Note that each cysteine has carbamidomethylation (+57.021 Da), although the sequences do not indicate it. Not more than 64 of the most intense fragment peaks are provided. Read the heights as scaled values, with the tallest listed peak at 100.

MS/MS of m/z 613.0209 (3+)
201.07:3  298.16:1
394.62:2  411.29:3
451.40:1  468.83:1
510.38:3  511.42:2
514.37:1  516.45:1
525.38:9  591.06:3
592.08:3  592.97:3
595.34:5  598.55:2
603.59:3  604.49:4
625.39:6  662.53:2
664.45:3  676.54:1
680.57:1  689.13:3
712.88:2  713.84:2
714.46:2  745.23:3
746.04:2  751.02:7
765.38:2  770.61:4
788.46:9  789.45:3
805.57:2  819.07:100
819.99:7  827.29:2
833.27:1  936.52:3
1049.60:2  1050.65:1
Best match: TVFR(+10)PPLDIYDVLIR(+10)
Estimated confidence: very strong
PTMs: a heavy SILAC label on R4 and a heavy SILAC label on R15
Share of listed intensity explained: 69%
Cleavages seen: 8 of 14
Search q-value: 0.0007
Protein: Nucleolar protein 6 (NOL6, Q9H6R4)
Residues: 999-1013
Fragment assignments: {"201.07": "b2", "298.16": "y2", "510.38": "y4", "525.38": "b9++", "625.39": "y5", "662.53": "y11++", "664.45": "b11++", "713.84": "b12++", "770.61": "b13++", "788.46": "y6", "789.45": "y6 isotope", "819.07": "y13++", "936.52": "b8", "1049.60": "b9", "1050.65": "b9 isotope"}

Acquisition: The sample was taken from Homo sapiens. Sample conditions: strain: 293T; material: cell lysate; extract: streptavidin affinity purification. Digested with trypsin. Spectrometer: LTQ Orbitrap Velos. MS2 resolution: low (0.5 m/z tolerance).